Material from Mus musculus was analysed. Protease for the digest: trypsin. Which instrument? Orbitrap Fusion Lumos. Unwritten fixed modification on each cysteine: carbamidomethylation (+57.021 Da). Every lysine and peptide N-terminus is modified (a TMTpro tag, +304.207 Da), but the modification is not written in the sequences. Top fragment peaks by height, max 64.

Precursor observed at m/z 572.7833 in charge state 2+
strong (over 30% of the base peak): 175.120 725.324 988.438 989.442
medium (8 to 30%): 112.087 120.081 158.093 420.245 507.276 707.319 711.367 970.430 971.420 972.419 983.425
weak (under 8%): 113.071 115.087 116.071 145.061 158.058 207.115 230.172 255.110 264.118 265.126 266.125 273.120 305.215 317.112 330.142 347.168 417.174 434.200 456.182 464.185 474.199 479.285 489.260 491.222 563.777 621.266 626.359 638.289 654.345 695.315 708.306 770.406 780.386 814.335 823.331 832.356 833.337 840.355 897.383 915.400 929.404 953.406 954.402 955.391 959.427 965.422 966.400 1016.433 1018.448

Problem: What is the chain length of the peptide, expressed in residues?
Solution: Its length is 8 residues.

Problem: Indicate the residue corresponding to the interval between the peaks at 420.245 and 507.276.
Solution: Gap: 87.031 | Match: serine (S) | Residue mass: 87.032

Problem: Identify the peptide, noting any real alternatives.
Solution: {"DSFGSGDR": 0.99}

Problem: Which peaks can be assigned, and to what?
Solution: imm R-NH3 at 112.087, imm F at 120.081, int(GS) at 145.061, y1-NH3+ at 158.093, y1+ at 175.120, y2-NH3+ at 273.120, tag ion at 305.215, int(GSGD) at 317.112, y3-NH3+ at 330.142, y3+ at 347.168, y4-NH3+ at 417.174, b1+ at 420.245, y4+ at 434.200, y5-NH3+ at 474.199, a2+ at 479.285, b2-H2O+ at 489.260, y5+ at 491.222, b2+ at 507.276, prec-H2O++ at 563.777, y6-NH3+ at 621.266, y6+ at 638.289, b3+ at 654.345, y7-H2O+ at 707.319, y7-NH3+ at 708.306, b4+ at 711.367, y7+ at 725.324, b5-H2O+ at 780.386